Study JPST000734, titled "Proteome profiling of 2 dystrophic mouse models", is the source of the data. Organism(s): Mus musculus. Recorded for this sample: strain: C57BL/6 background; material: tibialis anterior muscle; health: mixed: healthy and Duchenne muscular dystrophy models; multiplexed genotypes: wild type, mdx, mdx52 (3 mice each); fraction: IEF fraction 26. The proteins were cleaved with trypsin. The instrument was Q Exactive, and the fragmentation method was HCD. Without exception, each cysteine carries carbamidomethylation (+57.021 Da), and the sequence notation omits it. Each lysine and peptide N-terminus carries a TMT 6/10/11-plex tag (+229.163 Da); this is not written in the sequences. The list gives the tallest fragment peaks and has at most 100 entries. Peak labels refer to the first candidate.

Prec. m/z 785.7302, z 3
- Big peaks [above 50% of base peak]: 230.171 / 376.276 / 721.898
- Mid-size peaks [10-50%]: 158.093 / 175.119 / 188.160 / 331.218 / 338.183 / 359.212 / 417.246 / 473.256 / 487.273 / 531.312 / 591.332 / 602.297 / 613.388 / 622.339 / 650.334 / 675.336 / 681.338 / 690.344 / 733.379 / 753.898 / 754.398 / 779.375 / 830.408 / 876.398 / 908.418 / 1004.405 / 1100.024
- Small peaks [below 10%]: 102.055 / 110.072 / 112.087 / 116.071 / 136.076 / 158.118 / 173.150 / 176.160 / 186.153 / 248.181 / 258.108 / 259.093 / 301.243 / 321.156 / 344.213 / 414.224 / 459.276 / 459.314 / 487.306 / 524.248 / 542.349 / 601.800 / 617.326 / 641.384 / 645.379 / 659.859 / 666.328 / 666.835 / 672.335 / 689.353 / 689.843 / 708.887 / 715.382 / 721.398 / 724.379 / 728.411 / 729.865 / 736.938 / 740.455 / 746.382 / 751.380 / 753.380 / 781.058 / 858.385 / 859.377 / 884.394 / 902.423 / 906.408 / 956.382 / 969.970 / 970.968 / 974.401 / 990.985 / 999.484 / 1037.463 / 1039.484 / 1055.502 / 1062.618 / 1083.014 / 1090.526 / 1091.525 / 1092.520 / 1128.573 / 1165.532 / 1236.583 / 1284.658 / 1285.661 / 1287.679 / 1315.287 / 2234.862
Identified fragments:
m/z 102.06: immonium E
m/z 112.09: immonium R-NH3
m/z 136.08: immonium Y
m/z 158.09: y1-NH3+
m/z 175.12: y1+
m/z 230.17: whole tag
m/z 331.22: a1+
m/z 359.21: b1+
m/z 417.25: y3+
m/z 459.28: a2+
m/z 487.27: b2+
m/z 531.31: y7++
m/z 617.33: y5+
m/z 622.34: a3+
m/z 645.38: internal-ESKA
m/z 650.33: b3+
m/z 659.86: y9++
m/z 666.33: y14+++
m/z 715.38: y10-H2O++
m/z 724.38: y10++
m/z 751.38: a4+
m/z 779.38: b4+
m/z 908.42: b5+
m/z 969.97: b12++
m/z 1037.46: b6+
m/z 1165.53: b7+
ID: EQYEEEQESKAELQ[Deamidated]R (98%)
Modified residues: deamidation on Q14; Formula: C94[13C]8H161N23[15N]2O38; Precursor mass error: +1.9 ppm; Share of listed intensity explained: 34%; Species: Mus musculus